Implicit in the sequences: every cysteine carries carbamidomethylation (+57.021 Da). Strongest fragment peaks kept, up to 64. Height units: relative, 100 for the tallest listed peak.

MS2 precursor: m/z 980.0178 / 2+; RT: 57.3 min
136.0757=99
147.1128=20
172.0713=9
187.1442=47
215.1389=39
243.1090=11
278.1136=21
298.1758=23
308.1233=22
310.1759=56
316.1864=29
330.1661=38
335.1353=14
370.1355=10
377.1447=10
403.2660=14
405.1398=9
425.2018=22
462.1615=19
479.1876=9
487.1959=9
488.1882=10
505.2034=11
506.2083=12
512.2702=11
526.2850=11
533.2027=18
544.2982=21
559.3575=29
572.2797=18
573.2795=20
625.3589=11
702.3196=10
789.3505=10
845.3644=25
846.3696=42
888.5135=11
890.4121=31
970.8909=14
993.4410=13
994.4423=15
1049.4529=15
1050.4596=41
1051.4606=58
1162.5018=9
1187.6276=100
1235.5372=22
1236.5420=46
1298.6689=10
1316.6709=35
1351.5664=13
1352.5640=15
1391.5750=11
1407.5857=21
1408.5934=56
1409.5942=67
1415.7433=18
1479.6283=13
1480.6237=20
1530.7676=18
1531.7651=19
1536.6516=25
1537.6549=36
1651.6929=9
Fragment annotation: y1 at 147.1128 | a2 at 187.1442 | b2 at 215.1389 | b3-H2O at 298.1758 | b3 at 316.1864 | int(TLD) at 330.1661 | y3 at 403.2660 | b5-H2O at 526.2850 | b5 at 544.2982 | y5 at 559.3575 | b6-H2O at 625.3589 | y8 at 888.5135 | y11 at 1187.6276 | y12-H2O at 1298.6689 | y12 at 1316.6709 | y13 at 1415.7433 | y14 at 1530.7676 | y14 isotope at 1531.7651
Match: TITLDVEPSDTIDGVKQK
Probability correct: 0.99
Next best: n/a
Molecular formula: C84H143N21O32
Theoretical neutral mass: 1958.0208 Da
Bonds covered: 10 of 17
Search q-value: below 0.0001
Neutral mass: 1958.021 Da

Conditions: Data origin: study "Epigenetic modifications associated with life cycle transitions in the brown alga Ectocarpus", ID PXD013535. Organism: Ectocarpus siliculosus. Conditions of this sample: strain: Ec32; material: histones from isolated nuclei; extract: acid-extracted histones, SDS-PAGE gel band, protease digest. Protease: trypsin. The fragmentation method was HCD, and the measurements were made on Q Exactive HF-X.